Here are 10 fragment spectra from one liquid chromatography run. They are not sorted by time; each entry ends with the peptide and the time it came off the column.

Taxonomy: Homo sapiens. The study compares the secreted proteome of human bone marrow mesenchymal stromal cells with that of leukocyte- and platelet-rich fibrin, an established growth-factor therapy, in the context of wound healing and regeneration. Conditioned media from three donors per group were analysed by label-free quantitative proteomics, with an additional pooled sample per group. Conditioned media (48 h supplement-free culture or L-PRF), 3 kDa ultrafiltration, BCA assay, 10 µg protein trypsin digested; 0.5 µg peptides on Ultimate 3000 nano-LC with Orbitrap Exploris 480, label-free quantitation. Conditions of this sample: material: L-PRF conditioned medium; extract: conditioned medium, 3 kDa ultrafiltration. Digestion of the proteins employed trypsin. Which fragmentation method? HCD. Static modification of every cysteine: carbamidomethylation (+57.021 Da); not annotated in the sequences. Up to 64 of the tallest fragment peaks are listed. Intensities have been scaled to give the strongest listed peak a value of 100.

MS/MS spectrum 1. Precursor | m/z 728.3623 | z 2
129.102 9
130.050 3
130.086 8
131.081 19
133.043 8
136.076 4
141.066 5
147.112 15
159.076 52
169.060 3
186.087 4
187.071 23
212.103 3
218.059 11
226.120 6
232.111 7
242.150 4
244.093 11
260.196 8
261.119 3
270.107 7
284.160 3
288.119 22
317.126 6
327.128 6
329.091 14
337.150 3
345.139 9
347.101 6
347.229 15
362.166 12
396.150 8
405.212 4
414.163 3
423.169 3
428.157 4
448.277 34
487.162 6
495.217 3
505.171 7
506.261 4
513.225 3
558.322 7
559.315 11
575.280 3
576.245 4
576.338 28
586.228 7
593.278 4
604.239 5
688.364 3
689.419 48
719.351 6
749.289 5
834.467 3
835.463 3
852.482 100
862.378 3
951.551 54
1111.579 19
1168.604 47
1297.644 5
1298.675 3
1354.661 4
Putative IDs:
- TGEGCVYLQTSLK - secure
Annotation:
129.102 9 y1-18
130.050 3 n/a
130.086 8 y1-17
131.081 19 a2
133.043 8 imm. C(cam)
136.076 4 imm. Y
141.066 5 b2-18
147.112 15 y1
159.076 52 b2
169.060 3 internal GE-18
186.087 4 n/a
187.071 23 internal GE
212.103 3 n/a
218.059 11 internal GC
226.120 6 n/a
232.111 7 n/a
242.150 4 internal LQ
244.093 11 internal GEG
260.196 8 y2
261.119 3 n/a
270.107 7 b3-18
284.160 3 n/a
288.119 22 b3
317.126 6 internal GCV
327.128 6 b4-18
329.091 14 internal EGC-18
337.150 3 n/a
345.139 9 b4
347.101 6 internal EGC
347.229 15 y3
362.166 12 n/a
396.150 8 n/a
405.212 4 internal YLQ
414.163 3 n/a
423.169 3 internal CVY
428.157 4 n/a
448.277 34 y4
487.162 6 b5-18
495.217 3 n/a
505.171 7 b5
506.261 4 internal YLQT
513.225 3 n/a
558.322 7 y5-18
559.315 11 n/a
575.280 3 n/a
576.245 4 a6
576.338 28 y5
586.228 7 b6-18
593.278 4 n/a
604.239 5 b6
688.364 3 n/a
689.419 48 y6
719.351 6 prec-18^2+
749.289 5 b7-18
834.467 3 y7-18
835.463 3 y7-17
852.482 100 y7
862.378 3 b8-18
951.551 54 y8
1111.579 19 y9
1168.604 47 y10
1297.644 5 y11
1298.675 3 n/a
1354.661 4 y12
RT: 58.2 min

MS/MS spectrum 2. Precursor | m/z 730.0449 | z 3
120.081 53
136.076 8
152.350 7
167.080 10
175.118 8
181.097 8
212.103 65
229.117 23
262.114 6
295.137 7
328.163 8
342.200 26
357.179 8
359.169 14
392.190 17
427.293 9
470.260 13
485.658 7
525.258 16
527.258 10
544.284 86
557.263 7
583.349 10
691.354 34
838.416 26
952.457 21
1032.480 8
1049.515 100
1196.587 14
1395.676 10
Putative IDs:
- LDLIGAPNPTFPNFFPNSAR - secure
Annotation:
120.081 53 imm. F
136.076 8 n/a
152.350 7 n/a
167.080 10 n/a
175.118 8 y1
181.097 8 n/a
212.103 65 internal PN
229.117 23 b2
262.114 6 n/a
295.137 7 n/a
328.163 8 n/a
342.200 26 b3
357.179 8 n/a
359.169 14 internal FPN
392.190 17 n/a
427.293 9 n/a
470.260 13 n/a
485.658 7 n/a
525.258 16 y9^2+
527.258 10 y5-17
544.284 86 y5
557.263 7 n/a
583.349 10 b6
691.354 34 y6
838.416 26 y7
952.457 21 y8
1032.480 8 y9-17
1049.515 100 y9
1196.587 14 y10
1395.676 10 n/a
RT: 148.6 min

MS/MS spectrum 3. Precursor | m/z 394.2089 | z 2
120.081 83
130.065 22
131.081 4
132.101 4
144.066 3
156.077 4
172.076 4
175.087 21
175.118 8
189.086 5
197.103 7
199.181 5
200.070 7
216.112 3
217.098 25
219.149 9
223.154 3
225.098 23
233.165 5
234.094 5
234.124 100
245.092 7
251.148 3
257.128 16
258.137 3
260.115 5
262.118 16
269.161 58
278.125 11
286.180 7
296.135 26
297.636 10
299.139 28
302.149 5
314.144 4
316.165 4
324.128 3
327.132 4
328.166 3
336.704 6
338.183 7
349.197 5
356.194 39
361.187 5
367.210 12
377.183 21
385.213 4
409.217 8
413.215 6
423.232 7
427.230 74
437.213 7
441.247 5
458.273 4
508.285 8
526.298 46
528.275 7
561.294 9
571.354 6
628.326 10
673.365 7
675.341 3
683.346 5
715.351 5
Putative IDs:
- NFVASHI - secure
Annotation:
120.081 83 imm. F
130.065 22 n/a
131.081 4 n/a
132.101 4 y1
144.066 3 n/a
156.077 4 n/a
172.076 4 n/a
175.087 21 n/a
175.118 8 n/a
189.086 5 n/a
197.103 7 internal SH-28
199.181 5 n/a
200.070 7 n/a
216.112 3 n/a
217.098 25 n/a
219.149 9 n/a
223.154 3 n/a
225.098 23 internal SH
233.165 5 n/a
234.094 5 n/a
234.124 100 a2
245.092 7 b2-17
251.148 3 y2-18
257.128 16 n/a
258.137 3 n/a
260.115 5 n/a
262.118 16 b2
269.161 58 y2
278.125 11 internal ASH-18
286.180 7 n/a
296.135 26 internal ASH
297.636 10 n/a
299.139 28 n/a
302.149 5 n/a
314.144 4 n/a
316.165 4 n/a
324.128 3 n/a
327.132 4 n/a
328.166 3 n/a
336.704 6 n/a
338.183 7 y3-18
349.197 5 n/a
356.194 39 y3
361.187 5 b3
367.210 12 n/a
377.183 21 n/a
385.213 4 n/a
409.217 8 y4-18
413.215 6 n/a
423.232 7 n/a
427.230 74 y4
437.213 7 n/a
441.247 5 n/a
458.273 4 n/a
508.285 8 y5-18
526.298 46 y5
528.275 7 n/a
561.294 9 n/a
571.354 6 n/a
628.326 10 n/a
673.365 7 y6
675.341 3 n/a
683.346 5 n/a
715.351 5 n/a
RT: 39.5 min

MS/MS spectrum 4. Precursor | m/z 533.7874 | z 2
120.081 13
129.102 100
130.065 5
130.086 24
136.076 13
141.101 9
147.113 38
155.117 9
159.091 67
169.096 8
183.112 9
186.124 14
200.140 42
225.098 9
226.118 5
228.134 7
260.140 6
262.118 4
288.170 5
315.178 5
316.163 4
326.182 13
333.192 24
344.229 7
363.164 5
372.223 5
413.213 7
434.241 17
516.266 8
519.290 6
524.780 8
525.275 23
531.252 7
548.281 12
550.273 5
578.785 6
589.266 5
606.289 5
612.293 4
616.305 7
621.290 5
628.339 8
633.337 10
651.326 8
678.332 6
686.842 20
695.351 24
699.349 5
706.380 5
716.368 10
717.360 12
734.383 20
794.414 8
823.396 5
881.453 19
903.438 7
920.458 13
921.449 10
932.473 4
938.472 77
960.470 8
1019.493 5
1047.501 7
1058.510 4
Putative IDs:
- KGSVFNTWK - secure
Annotation:
120.081 13 imm. F
129.102 100 y1-18
130.065 5 n/a
130.086 24 y1-17
136.076 13 n/a
141.101 9 n/a
147.113 38 y1
155.117 9 n/a
159.091 67 imm. W
169.096 8 b2-17
183.112 9 n/a
186.124 14 b2
200.140 42 n/a
225.098 9 n/a
226.118 5 n/a
228.134 7 n/a
260.140 6 n/a
262.118 4 internal FN
288.170 5 n/a
315.178 5 n/a
316.163 4 y2-17
326.182 13 n/a
333.192 24 y2
344.229 7 a4
363.164 5 internal FNT
372.223 5 b4
413.213 7 n/a
434.241 17 y3
516.266 8 n/a
519.290 6 b5
524.780 8 prec-18^2+
525.275 23 prec-17^2+
531.252 7 y4-17
548.281 12 y4
550.273 5 n/a
578.785 6 n/a
589.266 5 n/a
606.289 5 n/a
612.293 4 n/a
616.305 7 b6-17
621.290 5 n/a
628.339 8 n/a
633.337 10 b6
651.326 8 n/a
678.332 6 y5-17
686.842 20 n/a
695.351 24 y5
699.349 5 n/a
706.380 5 n/a
716.368 10 b7-18
717.360 12 b7-17
734.383 20 b7
794.414 8 y6
823.396 5 n/a
881.453 19 y7
903.438 7 b8-17
920.458 13 b8
921.449 10 y8-17
932.473 4 n/a
938.472 77 y8
960.470 8 n/a
1019.493 5 n/a
1047.501 7 n/a
1058.510 4 n/a
RT: 33.5 min

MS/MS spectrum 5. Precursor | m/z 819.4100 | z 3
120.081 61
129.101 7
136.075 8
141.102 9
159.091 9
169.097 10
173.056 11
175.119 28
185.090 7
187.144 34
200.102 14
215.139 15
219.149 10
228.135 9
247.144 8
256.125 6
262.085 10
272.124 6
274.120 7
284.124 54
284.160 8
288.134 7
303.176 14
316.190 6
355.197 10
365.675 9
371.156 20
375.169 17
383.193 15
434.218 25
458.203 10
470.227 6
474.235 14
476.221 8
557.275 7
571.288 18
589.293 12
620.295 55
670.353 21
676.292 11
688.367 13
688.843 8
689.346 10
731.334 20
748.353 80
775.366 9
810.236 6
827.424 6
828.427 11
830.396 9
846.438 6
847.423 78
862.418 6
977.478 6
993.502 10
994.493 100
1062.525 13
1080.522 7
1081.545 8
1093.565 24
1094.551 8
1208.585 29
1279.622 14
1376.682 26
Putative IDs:
- TITCLVTGFSPADVFVQWMQR - secure
Annotation:
120.081 61 imm. F
129.101 7 n/a
136.075 8 n/a
141.102 9 internal PA-28
159.091 9 imm. W
169.097 10 internal PA
173.056 11 n/a
175.119 28 y1
185.090 7 internal SP
187.144 34 a2
200.102 14 n/a
215.139 15 b2
219.149 10 internal VF-28
228.135 9 internal VQ
247.144 8 internal VF
256.125 6 n/a
262.085 10 internal TC
272.124 6 n/a
274.120 7 internal CL
284.124 54 internal PAD
284.160 8 n/a
288.134 7 n/a
303.176 14 y2
316.190 6 b3
355.197 10 n/a
365.675 9 n/a
371.156 20 internal SPAD
375.169 17 internal ITC
383.193 15 internal PADV
434.218 25 y3
458.203 10 b4-18
470.227 6 n/a
474.235 14 internal TCLV
476.221 8 b4
557.275 7 n/a
571.288 18 b5-18
589.293 12 b5
620.295 55 y4
670.353 21 b6-18
676.292 11 n/a
688.367 13 b6
688.843 8 y11^2+
689.346 10 y11^2+ 13C
731.334 20 y5-17
748.353 80 y5
775.366 9 n/a
810.236 6 n/a
827.424 6 n/a
828.427 11 b8-18
830.396 9 y6-17
846.438 6 b8
847.423 78 y6
862.418 6 n/a
977.478 6 y7-17
993.502 10 b9
994.493 100 y7
1062.525 13 b10-18
1080.522 7 b10
1081.545 8 n/a
1093.565 24 y8
1094.551 8 n/a
1208.585 29 y9
1279.622 14 y10
1376.682 26 y11
RT: 164.9 min

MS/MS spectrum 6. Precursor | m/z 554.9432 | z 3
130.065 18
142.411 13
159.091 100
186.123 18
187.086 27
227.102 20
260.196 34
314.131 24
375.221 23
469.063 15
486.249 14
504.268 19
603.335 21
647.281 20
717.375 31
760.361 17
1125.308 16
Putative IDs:
- FPESWLWNVEDLK - secure
Annotation:
130.065 18 n/a
142.411 13 n/a
159.091 100 imm. W
186.123 18 n/a
187.086 27 n/a
227.102 20 internal PE
260.196 34 y2
314.131 24 internal PES
375.221 23 y3
469.063 15 n/a
486.249 14 y4-18
504.268 19 y4
603.335 21 y5
647.281 20 b5
717.375 31 y6
760.361 17 b6
1125.308 16 n/a
RT: 142.6 min

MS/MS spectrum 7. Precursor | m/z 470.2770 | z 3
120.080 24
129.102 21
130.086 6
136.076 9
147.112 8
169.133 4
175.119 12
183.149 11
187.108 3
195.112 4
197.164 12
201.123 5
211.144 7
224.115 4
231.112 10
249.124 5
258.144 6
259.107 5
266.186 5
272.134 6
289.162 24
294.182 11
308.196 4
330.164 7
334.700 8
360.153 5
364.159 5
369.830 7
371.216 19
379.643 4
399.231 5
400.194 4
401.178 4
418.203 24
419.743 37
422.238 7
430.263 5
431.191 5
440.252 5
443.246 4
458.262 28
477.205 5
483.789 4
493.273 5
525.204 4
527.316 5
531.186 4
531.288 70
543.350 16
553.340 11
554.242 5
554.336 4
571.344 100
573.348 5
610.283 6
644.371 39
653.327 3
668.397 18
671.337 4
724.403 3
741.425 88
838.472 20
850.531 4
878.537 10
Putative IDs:
- KTEVIPPLIENR - secure
Annotation:
120.080 24 n/a
129.102 21 n/a
130.086 6 n/a
136.076 9 n/a
147.112 8 n/a
169.133 4 n/a
175.119 12 y1
183.149 11 internal IP-28
187.108 3 n/a
195.112 4 internal PP
197.164 12 n/a
201.123 5 n/a
211.144 7 internal IP
224.115 4 n/a
231.112 10 n/a
249.124 5 n/a
258.144 6 n/a
259.107 5 n/a
266.186 5 n/a
272.134 6 y2-17
289.162 24 y2
294.182 11 n/a
308.196 4 internal IPP
330.164 7 internal TEV
334.700 8 b6^2+
360.153 5 n/a
364.159 5 n/a
369.830 7 n/a
371.216 19 y6^2+
379.643 4 n/a
399.231 5 n/a
400.194 4 y3-18
401.178 4 y3-17
418.203 24 y3
419.743 37 y7^2+
422.238 7 n/a
430.263 5 a4
431.191 5 n/a
440.252 5 b4-18
443.246 4 internal TEVI
458.262 28 b4
477.205 5 n/a
483.789 4 n/a
493.273 5 n/a
525.204 4 n/a
527.316 5 n/a
531.186 4 n/a
531.288 70 y4
543.350 16 a5
553.340 11 b5-18
554.242 5 n/a
554.336 4 n/a
571.344 100 b5
573.348 5 n/a
610.283 6 n/a
644.371 39 y5
653.327 3 n/a
668.397 18 b6
671.337 4 n/a
724.403 3 y6-17
741.425 88 y6
838.472 20 y7
850.531 4 n/a
878.537 10 b8
RT: 55.1 min

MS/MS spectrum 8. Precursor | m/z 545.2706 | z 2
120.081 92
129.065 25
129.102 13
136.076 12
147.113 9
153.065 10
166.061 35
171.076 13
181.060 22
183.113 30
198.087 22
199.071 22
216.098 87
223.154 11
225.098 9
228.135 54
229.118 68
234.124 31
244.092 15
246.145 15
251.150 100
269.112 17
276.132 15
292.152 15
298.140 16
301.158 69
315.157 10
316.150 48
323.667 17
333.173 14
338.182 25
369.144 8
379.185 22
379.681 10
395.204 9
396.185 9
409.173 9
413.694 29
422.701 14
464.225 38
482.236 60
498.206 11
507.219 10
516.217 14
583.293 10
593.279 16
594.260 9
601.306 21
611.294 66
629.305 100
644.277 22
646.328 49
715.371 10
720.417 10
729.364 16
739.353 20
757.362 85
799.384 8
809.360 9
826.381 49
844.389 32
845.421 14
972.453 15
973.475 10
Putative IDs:
- IHSGSFQSQV - secure
Annotation:
120.081 92 imm. F
129.065 25 n/a
129.102 13 n/a
136.076 12 n/a
147.113 9 n/a
153.065 10 n/a
166.061 35 n/a
171.076 13 n/a
181.060 22 n/a
183.113 30 n/a
198.087 22 internal QS-18
199.071 22 n/a
216.098 87 internal QS
223.154 11 a2
225.098 9 internal HS
228.135 54 y2-18
229.118 68 y2-17
234.124 31 n/a
244.092 15 n/a
246.145 15 y2
251.150 100 b2
269.112 17 n/a
276.132 15 internal FQ
292.152 15 n/a
298.140 16 n/a
301.158 69 n/a
315.157 10 b6^2+
316.150 48 y3-17
323.667 17 n/a
333.173 14 y3
338.182 25 b3
369.144 8 n/a
379.185 22 b7^2+
379.681 10 n/a
395.204 9 b4
396.185 9 n/a
409.173 9 n/a
413.694 29 b8-18^2+
422.701 14 b8^2+
464.225 38 b5-18
482.236 60 b5
498.206 11 n/a
507.219 10 n/a
516.217 14 n/a
583.293 10 n/a
593.279 16 n/a
594.260 9 n/a
601.306 21 a6
611.294 66 b6-18
629.305 100 b6
644.277 22 n/a
646.328 49 n/a
715.371 10 n/a
720.417 10 n/a
729.364 16 a7
739.353 20 b7-18
757.362 85 b7
799.384 8 n/a
809.360 9 n/a
826.381 49 b8-18
844.389 32 b8
845.421 14 n/a
972.453 15 b9
973.475 10 n/a
RT: 30.7 min

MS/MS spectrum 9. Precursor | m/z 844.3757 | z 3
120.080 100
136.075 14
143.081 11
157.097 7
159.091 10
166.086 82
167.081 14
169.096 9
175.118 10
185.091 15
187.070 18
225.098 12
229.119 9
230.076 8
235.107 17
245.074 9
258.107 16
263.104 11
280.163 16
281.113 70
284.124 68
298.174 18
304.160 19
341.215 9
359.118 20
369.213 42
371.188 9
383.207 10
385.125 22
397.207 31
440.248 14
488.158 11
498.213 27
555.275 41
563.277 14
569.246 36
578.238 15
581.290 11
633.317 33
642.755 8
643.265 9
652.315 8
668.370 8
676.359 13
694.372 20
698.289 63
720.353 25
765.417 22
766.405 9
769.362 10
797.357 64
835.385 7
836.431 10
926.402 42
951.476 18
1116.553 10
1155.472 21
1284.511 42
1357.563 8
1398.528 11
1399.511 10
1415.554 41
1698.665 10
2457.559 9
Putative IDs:
- SHCIAEVENDEMPADLPSLAADF - secure
Annotation:
120.080 100 imm. F
136.075 14 n/a
143.081 11 internal AA
157.097 7 internal PS-28
159.091 10 n/a
166.086 82 y1
167.081 14 internal PS-18
169.096 9 internal PA
175.118 10 n/a
185.091 15 internal PS
187.070 18 internal AD
225.098 12 b2
229.119 9 internal EV
230.076 8 internal ND
235.107 17 n/a
245.074 9 internal DE
258.107 16 internal AAD
263.104 11 y2-18
280.163 16 internal LPS-18
281.113 70 y2
284.124 68 internal PAD
298.174 18 internal LPS
304.160 19 n/a
341.215 9 n/a
359.118 20 internal END
369.213 42 internal PSLA
371.188 9 internal LAAD
383.207 10 n/a
385.125 22 b3
397.207 31 internal PADL
440.248 14 internal PSLAA
488.158 11 internal ENDE
498.213 27 b4
555.275 41 internal PSLAAD
563.277 14 n/a
569.246 36 b5
578.238 15 b10^2+
581.290 11 internal PADLPS
633.317 33 n/a
642.755 8 b11^2+
643.265 9 n/a
652.315 8 n/a
668.370 8 n/a
676.359 13 n/a
694.372 20 n/a
698.289 63 b6
720.353 25 y7
765.417 22 n/a
766.405 9 n/a
769.362 10 a7
797.357 64 b7
835.385 7 n/a
836.431 10 n/a
926.402 42 b8
951.476 18 n/a
1116.553 10 y11
1155.472 21 b10
1284.511 42 b11
1357.563 8 n/a
1398.528 11 b12-17
1399.511 10 n/a
1415.554 41 b12
1698.665 10 b15
2457.559 9 n/a
RT: 141.0 min

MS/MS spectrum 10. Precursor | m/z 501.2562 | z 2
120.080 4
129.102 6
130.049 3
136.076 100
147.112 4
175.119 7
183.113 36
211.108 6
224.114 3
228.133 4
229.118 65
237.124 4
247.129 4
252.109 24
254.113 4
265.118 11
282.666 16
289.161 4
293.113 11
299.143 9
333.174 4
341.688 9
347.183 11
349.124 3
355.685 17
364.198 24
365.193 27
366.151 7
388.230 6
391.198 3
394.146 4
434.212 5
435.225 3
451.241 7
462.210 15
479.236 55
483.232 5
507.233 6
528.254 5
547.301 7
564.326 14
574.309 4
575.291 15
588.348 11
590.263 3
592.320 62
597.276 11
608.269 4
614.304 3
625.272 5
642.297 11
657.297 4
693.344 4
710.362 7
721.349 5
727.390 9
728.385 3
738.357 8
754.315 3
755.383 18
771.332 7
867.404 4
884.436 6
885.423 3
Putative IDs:
- LNHNLYEV - secure
Annotation:
120.080 4 n/a
129.102 6 n/a
130.049 3 n/a
136.076 100 imm. Y
147.112 4 n/a
175.119 7 n/a
183.113 36 n/a
211.108 6 b2-17
224.114 3 internal NH-28
228.133 4 b2
229.118 65 y2-18
237.124 4 n/a
247.129 4 y2
252.109 24 internal NH
254.113 4 n/a
265.118 11 internal YE-28
282.666 16 n/a
289.161 4 n/a
293.113 11 internal YE
299.143 9 n/a
333.174 4 n/a
341.688 9 n/a
347.183 11 b3-18
349.124 3 n/a
355.685 17 n/a
364.198 24 n/a
365.193 27 b3
366.151 7 internal NHN
388.230 6 n/a
391.198 3 internal NLY
394.146 4 n/a
434.212 5 n/a
435.225 3 n/a
451.241 7 a4
462.210 15 b4-17
479.236 55 b4
483.232 5 n/a
507.233 6 n/a
528.254 5 internal HNLY
547.301 7 n/a
564.326 14 a5
574.309 4 b5-18
575.291 15 b5-17
588.348 11 n/a
590.263 3 n/a
592.320 62 b5
597.276 11 n/a
608.269 4 n/a
614.304 3 n/a
625.272 5 n/a
642.297 11 n/a
657.297 4 n/a
693.344 4 n/a
710.362 7 n/a
721.349 5 n/a
727.390 9 a6
728.385 3 n/a
738.357 8 b6-17
754.315 3 n/a
755.383 18 b6
771.332 7 n/a
867.404 4 b7-17
884.436 6 n/a
885.423 3 n/a
RT: 42.9 min